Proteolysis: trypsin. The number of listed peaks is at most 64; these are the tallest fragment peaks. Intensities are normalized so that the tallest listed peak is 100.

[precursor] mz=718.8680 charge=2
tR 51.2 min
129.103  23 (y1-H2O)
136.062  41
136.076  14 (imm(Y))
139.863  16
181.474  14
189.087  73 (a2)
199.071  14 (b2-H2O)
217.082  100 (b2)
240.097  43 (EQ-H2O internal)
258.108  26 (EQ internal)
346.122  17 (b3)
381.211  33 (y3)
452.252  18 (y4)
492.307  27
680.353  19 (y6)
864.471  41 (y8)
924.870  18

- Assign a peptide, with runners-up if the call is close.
  * SEEQVALVEAYAK, probability 99%

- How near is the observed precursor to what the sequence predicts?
  Computed m/z 718.8670, giving +1.4 ppm error.

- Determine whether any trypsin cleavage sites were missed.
  None present.

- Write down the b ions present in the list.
  b2 and b3.